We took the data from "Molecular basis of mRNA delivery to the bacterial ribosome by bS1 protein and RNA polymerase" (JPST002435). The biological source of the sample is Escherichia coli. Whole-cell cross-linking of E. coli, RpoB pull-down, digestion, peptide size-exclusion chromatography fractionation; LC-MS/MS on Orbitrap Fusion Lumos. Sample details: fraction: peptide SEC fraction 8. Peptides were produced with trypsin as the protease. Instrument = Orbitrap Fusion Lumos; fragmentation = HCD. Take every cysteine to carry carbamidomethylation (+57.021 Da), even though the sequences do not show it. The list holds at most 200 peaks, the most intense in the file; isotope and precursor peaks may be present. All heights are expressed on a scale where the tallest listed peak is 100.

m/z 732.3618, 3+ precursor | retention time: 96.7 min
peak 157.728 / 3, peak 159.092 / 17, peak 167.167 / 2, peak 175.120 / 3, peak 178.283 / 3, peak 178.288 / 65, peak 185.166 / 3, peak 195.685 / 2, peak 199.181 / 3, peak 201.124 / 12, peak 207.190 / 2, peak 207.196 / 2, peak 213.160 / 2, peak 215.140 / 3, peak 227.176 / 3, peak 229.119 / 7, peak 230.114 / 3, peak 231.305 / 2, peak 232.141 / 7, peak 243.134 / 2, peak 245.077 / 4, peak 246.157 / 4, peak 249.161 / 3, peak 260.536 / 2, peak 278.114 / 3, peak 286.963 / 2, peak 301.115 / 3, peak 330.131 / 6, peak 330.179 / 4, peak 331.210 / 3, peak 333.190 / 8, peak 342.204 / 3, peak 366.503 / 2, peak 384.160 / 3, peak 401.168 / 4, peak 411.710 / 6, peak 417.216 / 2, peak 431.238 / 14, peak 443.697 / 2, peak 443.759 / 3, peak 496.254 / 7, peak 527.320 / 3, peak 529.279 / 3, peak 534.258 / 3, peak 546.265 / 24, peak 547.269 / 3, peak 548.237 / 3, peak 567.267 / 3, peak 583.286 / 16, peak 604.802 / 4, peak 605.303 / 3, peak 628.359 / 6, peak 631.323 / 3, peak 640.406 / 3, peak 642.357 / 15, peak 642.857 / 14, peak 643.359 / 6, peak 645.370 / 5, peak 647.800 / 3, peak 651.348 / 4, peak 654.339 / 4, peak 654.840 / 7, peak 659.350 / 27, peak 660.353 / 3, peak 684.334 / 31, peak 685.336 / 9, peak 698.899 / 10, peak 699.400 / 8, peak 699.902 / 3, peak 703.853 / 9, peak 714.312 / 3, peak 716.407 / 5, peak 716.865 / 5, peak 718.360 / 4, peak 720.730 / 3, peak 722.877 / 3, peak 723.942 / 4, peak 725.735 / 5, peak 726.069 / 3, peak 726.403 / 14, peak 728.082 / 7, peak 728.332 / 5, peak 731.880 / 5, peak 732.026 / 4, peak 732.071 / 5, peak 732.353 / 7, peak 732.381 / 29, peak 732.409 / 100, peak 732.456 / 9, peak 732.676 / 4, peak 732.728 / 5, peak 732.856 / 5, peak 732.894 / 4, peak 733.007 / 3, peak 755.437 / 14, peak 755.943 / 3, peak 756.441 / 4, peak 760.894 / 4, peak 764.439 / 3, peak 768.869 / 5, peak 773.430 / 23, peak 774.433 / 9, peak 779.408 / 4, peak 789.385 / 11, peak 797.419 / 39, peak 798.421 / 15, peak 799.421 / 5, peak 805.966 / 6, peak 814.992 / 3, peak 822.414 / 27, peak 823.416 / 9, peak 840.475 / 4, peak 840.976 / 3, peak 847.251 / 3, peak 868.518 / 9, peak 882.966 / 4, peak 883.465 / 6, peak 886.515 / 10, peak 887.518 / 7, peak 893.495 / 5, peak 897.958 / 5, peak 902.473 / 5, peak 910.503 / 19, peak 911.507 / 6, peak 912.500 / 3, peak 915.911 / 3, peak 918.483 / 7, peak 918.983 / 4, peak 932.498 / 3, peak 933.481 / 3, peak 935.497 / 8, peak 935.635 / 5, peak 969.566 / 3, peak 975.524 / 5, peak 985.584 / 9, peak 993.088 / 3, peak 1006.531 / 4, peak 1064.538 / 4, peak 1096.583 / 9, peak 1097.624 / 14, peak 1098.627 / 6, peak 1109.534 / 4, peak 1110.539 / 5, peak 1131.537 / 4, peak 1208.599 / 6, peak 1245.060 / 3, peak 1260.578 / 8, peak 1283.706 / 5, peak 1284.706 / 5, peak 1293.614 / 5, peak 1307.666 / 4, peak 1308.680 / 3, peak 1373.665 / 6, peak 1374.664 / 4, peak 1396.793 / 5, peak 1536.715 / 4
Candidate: none found
Observed mass: 2194.064 Da